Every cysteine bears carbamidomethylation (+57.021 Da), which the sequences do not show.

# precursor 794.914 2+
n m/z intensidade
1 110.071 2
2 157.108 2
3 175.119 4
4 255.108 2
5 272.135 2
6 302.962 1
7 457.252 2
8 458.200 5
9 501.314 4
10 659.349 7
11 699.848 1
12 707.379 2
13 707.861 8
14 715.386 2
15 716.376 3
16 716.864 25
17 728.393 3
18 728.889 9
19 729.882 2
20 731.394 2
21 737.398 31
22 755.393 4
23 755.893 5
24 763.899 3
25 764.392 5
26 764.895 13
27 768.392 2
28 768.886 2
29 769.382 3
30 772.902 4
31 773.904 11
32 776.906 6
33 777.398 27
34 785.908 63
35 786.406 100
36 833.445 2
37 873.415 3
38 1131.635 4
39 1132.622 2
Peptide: DRGEPFRTEIGVGR, probability 0.90
Elemental formula: C67H109N23O22
Intensity explained: 65%
Backbone bonds with an ion: 5 of 13
Annotated peaks:
y1 175.119
y5 501.314
y10 1131.635
y12(2+) 659.349
y13(2+) 737.398
b2 272.135
b4 458.200
b13(2+) 707.861
y1-18 157.108
y13-18(2+) 728.393
y13-17(2+) 728.889
b2-17 255.108
precursor-18(2+) 785.908
precursor-17(2+) 786.406

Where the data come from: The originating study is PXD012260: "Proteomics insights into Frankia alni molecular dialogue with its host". Sample source (organism): Frankia alni ACN14a. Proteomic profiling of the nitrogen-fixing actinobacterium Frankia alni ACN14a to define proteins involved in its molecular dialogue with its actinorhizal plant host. The sample: strain: ACN14a. For digestion, trypsin was used. For these measurements the instrument was Q Exactive.